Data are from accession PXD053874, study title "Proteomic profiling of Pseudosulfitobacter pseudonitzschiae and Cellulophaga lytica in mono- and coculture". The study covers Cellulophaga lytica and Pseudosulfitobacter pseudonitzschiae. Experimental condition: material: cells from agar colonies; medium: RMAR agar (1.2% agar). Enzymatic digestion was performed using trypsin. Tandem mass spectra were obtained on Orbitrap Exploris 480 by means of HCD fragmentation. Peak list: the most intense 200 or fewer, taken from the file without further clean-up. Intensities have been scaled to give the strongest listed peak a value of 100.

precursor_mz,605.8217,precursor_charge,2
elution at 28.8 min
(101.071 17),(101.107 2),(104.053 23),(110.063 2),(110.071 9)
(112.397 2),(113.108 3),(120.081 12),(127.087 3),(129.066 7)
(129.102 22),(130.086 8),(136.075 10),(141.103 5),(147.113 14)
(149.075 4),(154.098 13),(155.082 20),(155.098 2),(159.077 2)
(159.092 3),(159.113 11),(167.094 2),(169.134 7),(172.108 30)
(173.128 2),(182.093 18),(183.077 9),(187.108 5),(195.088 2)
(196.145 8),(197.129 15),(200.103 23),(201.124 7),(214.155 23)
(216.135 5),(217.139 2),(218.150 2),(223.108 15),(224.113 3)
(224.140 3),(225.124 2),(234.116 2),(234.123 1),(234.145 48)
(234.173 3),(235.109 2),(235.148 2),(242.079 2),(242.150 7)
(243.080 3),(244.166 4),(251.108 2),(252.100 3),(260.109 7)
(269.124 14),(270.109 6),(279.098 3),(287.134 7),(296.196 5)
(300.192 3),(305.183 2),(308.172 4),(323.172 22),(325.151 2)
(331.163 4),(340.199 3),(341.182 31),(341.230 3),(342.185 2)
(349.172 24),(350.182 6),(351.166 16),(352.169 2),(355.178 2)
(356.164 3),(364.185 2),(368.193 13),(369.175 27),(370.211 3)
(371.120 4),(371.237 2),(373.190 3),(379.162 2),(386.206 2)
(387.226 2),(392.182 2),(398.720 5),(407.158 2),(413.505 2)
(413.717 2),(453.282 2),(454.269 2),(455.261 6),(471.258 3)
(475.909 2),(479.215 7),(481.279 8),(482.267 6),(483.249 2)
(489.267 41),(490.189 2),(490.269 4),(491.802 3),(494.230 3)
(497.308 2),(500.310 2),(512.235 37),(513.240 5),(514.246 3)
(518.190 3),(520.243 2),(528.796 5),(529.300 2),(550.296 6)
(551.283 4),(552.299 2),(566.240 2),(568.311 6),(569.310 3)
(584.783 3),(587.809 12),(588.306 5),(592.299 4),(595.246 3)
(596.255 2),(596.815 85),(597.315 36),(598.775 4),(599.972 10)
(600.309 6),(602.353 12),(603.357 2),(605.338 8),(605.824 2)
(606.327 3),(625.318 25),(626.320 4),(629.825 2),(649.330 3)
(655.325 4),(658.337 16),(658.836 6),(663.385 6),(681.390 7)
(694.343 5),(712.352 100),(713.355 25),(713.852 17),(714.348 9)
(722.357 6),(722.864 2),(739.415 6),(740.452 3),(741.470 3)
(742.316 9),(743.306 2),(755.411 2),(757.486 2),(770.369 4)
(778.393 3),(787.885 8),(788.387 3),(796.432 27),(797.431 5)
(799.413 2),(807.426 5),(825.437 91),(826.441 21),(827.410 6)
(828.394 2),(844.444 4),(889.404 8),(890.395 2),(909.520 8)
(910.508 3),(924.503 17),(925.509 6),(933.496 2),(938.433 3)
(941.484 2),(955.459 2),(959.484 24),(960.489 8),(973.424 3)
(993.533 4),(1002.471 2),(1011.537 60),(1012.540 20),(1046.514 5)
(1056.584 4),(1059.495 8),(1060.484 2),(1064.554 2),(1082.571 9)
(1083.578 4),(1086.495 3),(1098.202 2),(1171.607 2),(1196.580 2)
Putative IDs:
1. QASVLSLYDSK | near certain, 99%
PTMs: none
Calculated monoisotopic mass: 1209.6241 Da
Explained intensity: 57%
Protein: 4Fe-4S ferredoxin iron-sulfur binding domain-containing protein (Celly_1857, F0RCI3)
Organism: Cellulophaga lytica
Fragment annotation:
712.352 y6
825.437 y7
596.815 precursor-18^2
1011.537 y9
234.145 y2
512.235 y4
597.315 precursor-18^2 iso1
172.108 a2
369.175 b4-17
713.355 y6 iso1
625.318 y5
959.484 b9-18
349.172 y3
200.103 b2
129.102 y1-18
826.441 y7 iso1
1012.540 y9 iso1
182.093 b2-18
101.071 a1
924.503 y8
269.124 b3-18
147.113 y1
368.193 b4-18
159.113 internal-SV-28
136.075 imm. Y
1082.571 y10
183.077 b2-17
481.279 b5-18
130.086 y1-17
960.489 b9-18 iso1
681.390 b7-18
287.134 b3
479.215 internal-SLYD
201.124 internal-LS
568.311 b6-18
270.109 b3-17
925.509 y8 iso1
216.135 y2-18
187.108 internal-SV
807.426 y7-18
694.343 y6-18
513.240 y4 iso1
1046.514 b10-18
626.320 y5 iso1
993.533 y9-18
1083.578 y10 iso1
331.163 y3-18
494.230 y4-18
606.327 precursor^2 iso1
514.246 y4 iso2
279.098 internal-YD
300.192 internal-SVL
569.310 b6-18 iso1
605.824 precursor^2
235.148 y2 iso1
386.206 b4
1064.554 y10-18
173.128 internal-LS-28
387.226 internal-SVLS
392.182 internal-LYD
159.077 internal-AS
101.107 imm. K
364.185 internal-SLY